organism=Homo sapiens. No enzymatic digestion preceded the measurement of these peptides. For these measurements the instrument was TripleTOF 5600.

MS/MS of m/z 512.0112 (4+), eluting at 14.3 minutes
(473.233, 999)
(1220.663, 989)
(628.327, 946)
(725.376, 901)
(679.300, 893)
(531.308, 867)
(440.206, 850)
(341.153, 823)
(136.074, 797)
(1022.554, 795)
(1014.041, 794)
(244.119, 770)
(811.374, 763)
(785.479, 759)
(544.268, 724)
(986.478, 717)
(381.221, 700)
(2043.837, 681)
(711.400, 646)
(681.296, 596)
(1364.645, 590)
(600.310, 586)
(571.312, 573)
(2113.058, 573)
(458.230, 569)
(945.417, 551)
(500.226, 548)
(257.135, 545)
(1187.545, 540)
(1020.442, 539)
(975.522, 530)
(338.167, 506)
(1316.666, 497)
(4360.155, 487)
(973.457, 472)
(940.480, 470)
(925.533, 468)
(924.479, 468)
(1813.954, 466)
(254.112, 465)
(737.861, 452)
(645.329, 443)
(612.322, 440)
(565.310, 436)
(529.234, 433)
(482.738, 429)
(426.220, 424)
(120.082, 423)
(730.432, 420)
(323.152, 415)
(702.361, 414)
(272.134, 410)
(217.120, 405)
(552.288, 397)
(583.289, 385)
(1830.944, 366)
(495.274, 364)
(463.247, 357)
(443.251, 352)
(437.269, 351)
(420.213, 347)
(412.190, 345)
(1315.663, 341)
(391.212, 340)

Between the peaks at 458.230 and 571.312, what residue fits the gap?
A gap of 113.082 fits leucine or isoleucine (L/I), residue mass 113.084.

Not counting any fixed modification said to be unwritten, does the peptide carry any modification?
No, none to report.

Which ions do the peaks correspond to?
[(381.221, "y3"), (495.274, "y4"), (811.374, "y7"), (924.479, "y8"), (544.268, "y9(2+)"), (1316.666, "y11"), (473.233, "y12(3+)"), (737.861, "y13(2+)"), (973.457, "y18(2+)"), (458.230, "b5"), (571.312, "b6"), (628.327, "b7"), (1830.944, "y17-H2O"), (440.206, "b5-H2O"), (940.480, "b10-H2O"), (136.074, "imm Y")]

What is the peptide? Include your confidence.
VPSSSLGTQTYICNVNHKP
Confidence: 0.99

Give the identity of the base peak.
Ion: y12(3+). m/z: 473.233. Corresponds to the last 12 residues (TQTYICNVNHKP), charge 3+.